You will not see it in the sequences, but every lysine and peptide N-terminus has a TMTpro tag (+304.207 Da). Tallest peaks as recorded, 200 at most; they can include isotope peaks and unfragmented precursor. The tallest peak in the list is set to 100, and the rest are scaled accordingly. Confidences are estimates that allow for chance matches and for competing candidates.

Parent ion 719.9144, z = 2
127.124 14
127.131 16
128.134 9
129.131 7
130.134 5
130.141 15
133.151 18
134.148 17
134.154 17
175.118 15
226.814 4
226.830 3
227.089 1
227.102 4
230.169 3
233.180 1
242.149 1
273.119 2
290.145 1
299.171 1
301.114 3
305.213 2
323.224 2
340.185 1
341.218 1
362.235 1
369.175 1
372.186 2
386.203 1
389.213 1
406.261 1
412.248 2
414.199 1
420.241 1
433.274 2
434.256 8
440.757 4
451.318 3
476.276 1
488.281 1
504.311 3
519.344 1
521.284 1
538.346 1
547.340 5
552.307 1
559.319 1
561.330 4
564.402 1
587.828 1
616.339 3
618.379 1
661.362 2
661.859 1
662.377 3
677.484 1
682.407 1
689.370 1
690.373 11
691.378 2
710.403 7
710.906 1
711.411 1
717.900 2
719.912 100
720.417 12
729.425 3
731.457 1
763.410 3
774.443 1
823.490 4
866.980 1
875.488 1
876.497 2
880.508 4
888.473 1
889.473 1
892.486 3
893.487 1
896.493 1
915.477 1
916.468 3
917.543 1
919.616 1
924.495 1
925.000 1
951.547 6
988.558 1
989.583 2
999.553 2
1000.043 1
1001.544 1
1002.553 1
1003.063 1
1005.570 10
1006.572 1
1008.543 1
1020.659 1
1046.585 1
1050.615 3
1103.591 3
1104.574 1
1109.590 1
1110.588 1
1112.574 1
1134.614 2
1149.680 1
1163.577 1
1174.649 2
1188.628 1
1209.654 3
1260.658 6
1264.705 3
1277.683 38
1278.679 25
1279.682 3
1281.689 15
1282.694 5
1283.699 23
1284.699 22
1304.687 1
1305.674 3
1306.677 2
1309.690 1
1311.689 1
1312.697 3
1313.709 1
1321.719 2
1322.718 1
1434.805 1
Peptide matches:
- ELYLGAVVDR (confidence 99%)
Formula: C59[13C]7H108N14[15N]2O19 | Calculated monoisotopic mass: 1437.8152 Da | Precursor error: -0.7 ppm | Share of listed intensity explained: 55% | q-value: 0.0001 | Neutral mass: 1437.814 Da
Fragment assignments:
127.12  tag reporter
127.13  tag reporter
128.13  tag reporter
129.13  tag reporter
130.13  tag reporter
130.14  tag reporter
133.15  tag reporter
134.15  tag reporter
134.15  tag reporter
175.12  y_1
242.15  int(LGA)
273.12  y_2-NH3
290.15  y_2
305.21  intact tag
341.22  int(LGAV)
372.19  y_3-NH3
389.21  y_3
406.26  a_1
434.26  b_1
488.28  y_4
519.34  a_2
547.34  b_2
559.32  y_5
616.34  y_6
682.41  a_3
710.40  b_3
711.41  b_3 isotope
719.91  parent^2
720.42  parent^2 isotope
729.43  y_7
823.49  b_4
880.51  b_5
892.49  y_8
893.49  y_8 isotope
951.55  b_6
1005.57  y_9
1006.57  y_9 isotope
1050.62  b_7
1149.68  b_8
1264.71  b_9

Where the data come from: Proteins were subjected to digestion with trypsin. The instrument was Orbitrap Fusion Lumos.